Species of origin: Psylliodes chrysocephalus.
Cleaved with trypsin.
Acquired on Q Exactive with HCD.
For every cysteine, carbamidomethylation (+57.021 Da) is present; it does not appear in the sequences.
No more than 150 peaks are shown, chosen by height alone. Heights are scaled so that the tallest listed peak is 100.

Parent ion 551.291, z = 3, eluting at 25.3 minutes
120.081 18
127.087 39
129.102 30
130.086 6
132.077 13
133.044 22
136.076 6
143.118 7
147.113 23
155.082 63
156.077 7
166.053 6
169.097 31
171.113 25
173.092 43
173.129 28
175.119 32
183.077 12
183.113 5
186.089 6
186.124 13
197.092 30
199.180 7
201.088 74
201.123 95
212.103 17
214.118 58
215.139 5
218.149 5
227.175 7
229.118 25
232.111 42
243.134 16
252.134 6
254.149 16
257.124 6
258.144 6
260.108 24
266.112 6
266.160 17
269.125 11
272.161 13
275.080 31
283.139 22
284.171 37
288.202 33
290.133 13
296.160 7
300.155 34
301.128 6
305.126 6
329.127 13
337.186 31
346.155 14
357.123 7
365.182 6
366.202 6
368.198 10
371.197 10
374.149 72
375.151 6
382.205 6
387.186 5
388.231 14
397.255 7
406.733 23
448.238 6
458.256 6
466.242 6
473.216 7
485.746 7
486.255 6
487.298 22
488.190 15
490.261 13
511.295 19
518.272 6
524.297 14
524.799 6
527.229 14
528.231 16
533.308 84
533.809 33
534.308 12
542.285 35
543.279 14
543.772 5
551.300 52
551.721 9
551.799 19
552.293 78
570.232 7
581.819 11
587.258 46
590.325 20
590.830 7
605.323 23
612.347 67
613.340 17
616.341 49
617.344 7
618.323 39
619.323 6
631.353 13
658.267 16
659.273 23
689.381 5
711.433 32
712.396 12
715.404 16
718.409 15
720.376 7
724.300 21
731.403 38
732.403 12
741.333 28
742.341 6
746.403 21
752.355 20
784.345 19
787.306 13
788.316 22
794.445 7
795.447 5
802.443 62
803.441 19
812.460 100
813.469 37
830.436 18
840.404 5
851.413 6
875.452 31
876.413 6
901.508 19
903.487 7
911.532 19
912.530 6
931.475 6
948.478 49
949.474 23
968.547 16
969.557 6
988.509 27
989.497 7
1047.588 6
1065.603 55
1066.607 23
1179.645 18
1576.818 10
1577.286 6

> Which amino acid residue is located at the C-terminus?
It is lysine (K).

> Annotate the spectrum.
y1 +K = 147.113, y2 +H = 284.171, y3 +L = 397.255, y4 +N = 511.295, y5 +T = 612.347, y7 +TV = 812.460, y7++ = 406.733, y8 +V = 911.532, y9 +G = 968.547, y10 +P = 1065.603, y10++ = 533.308, y11 +N = 1179.645, y11++ = 590.325, b2 +VN = 214.118, b3 +C = 374.149, b4 +V = 473.216, b5 +N = 587.258, b7 +PG = 741.333, b8 +V = 840.404, y1-H2O = 129.102, y1-NH3 = 130.086, y2-H2O = 266.160, y7-H2O = 794.445, y10-H2O = 1047.588, y10-H2O++ = 524.297, y11-NH3++ = 581.819, y12-NH3++ = 631.353, b2-NH3 = 197.092, b3-NH3 = 357.123, b5-NH3 = 570.232, b7-NH3 = 724.300, a2 = 186.124, a3 = 346.155, internal PGV = 254.149, internal GVT = 258.144, internal NPG = 269.125, internal TNLH = 466.242, internal NCVN = 488.190, C(cam) immonium = 133.044, b3 iso1 = 375.151, y10-H2O++ iso1 = 524.799, y10++ iso1 = 533.809, y10++ iso2 = 534.308, y11++ iso1 = 590.830, b7 iso1 = 742.341, y7-H2O iso1 = 795.447, y7 iso1 = 813.469, y8 iso1 = 912.530, y9 iso1 = 969.557, y10 iso1 = 1066.607

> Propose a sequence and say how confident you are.
1. VNCVNPGVTVTNLHK (99%)
Likely also present: LGTDVEVVNR, charge 2, m/z 551.30; its peaks: b2 = 171.113, y1 = 175.119, b3 = 272.161, b4 = 387.186, y3 = 388.231, b5 = 486.255, y4 = 487.298, y5 = 616.341, y6 = 715.404, y7 = 830.436, y9 = 988.509